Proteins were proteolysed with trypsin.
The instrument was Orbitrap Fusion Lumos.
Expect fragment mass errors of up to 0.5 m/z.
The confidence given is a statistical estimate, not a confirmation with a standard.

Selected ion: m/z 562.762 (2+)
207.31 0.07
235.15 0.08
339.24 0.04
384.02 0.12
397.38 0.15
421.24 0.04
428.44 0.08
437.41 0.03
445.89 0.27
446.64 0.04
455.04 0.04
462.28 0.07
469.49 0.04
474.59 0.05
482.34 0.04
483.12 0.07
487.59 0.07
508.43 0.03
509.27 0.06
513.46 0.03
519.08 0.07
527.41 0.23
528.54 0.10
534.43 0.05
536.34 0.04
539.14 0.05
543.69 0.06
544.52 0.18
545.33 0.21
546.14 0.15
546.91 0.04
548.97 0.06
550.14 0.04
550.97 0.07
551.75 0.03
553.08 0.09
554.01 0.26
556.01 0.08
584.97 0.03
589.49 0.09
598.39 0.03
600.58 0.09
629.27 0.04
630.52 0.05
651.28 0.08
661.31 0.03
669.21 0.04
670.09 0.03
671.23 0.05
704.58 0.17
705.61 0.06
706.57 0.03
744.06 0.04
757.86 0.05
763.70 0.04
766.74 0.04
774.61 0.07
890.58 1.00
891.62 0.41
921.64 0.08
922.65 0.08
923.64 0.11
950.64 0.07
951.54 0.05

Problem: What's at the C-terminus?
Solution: Arginine, written R.

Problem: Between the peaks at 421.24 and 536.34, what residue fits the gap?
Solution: A difference of 115.10 is observed; it matches aspartate (D), residue mass 115.03.

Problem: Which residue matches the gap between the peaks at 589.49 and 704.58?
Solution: Observed difference: 115.09. Matching residue: aspartate (D). Residue mass: 115.03.

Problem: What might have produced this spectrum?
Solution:
#1 AYWDDWLR, confident, 99%

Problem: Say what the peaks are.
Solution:
207.31 → a2
235.15 → b2
421.24 → b3
445.89 → y6^2+
474.59 → y3
527.41 → y7^2+
536.34 → b4
554.01 → precursor-18^2+
589.49 → y4
651.28 → b5
704.58 → y5
705.61 → y5 M+1
890.58 → y6
891.62 → y6 M+1
950.64 → b7

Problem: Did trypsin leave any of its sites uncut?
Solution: None present.

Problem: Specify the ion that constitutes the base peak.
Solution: The peak at m/z 890.58 comes from y6, that is, the last 6 residues (WDDWLR), charge 1+.

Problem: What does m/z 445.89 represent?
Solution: m/z 445.89 is y6^2+: the last 6 residues (WDDWLR), charge 2+.

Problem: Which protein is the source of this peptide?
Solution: Alpha-1,3-mannosyl-glycoprotein 2-beta-N-acetylglucosaminyltransferase (GntI, D8S8W9), residues 274 to 281.